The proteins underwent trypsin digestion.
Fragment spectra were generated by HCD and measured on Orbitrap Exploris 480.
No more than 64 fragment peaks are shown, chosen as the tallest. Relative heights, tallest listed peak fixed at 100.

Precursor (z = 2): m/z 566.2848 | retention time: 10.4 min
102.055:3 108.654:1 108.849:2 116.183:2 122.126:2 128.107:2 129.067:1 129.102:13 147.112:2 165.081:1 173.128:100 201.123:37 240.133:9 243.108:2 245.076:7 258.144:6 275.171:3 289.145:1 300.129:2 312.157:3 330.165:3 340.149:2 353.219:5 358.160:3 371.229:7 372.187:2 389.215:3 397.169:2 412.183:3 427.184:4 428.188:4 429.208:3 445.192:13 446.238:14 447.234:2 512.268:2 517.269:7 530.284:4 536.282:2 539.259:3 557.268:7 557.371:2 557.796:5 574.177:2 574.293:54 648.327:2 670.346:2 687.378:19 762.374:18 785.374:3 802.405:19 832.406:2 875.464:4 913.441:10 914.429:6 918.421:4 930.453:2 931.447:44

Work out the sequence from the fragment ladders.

The uncharged mass of the precursor at m/z 566.2848 (2+) is 1130.555 Da.

y ladder, read from the C-terminal end, beginning with water plus a proton (19.018):
y1 147.112: +128.094 = K
y2 275.171: +128.059 = Q
y3 389.215: +114.044 = N
y4 446.238: +57.023 = G
y5 517.269: +71.031 = A
y6 574.293: +57.024 = G
y7 687.378: +113.085 = L/I
y8 802.405: +115.027 = D
y9 931.447: +129.042 = E
From the final y ion to the whole peptide (MH+): 200.12 = a gap that may be L/I + S, or T + V (this step gives no order)

b ions in order from the N-terminus, measured from a proton (1.007):
b2 201.123: +200.116 = a gap that may be L/I + S, or T + V (this step gives no order)
b3 330.165: +129.042 = E
b4 445.192: +115.027 = D

Partial sequence: [gap 200.116]EDLGAGNQK. Each L may be isoleucine.

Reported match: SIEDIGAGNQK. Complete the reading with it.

Gap 200.116 -> SI (200.116)
Its calculated mass is 1130.557 Da, and the precursor gives 1130.555.

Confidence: confident
What each peak is: 147.11 = y(1), 275.17 = y(2), 389.22 = y(3), 446.24 = y(4), 517.27 = y(5), 574.29 = y(6), 687.38 = y(7), 802.41 = y(8), 931.45 = y(9), 201.12 = b(2), 330.17 = b(3), 445.19 = b(4), 129.10 = y(1)-H2O, 258.14 = y(2)-NH3, 372.19 = y(3)-NH3, 429.21 = y(4)-NH3, 557.27 = y(6)-NH3, 670.35 = y(7)-NH3, 785.37 = y(8)-NH3, 913.44 = y(9)-H2O, 312.16 = b(3)-H2O, 427.18 = b(4)-H2O, 173.13 = a(2), 129.07 = internal-GA, 243.11 = internal-NQ, 245.08 = internal-ED, 300.13 = internal-GNQ, 340.15 = internal-IED-H2O, 358.16 = internal-IED, 102.06 = imm. E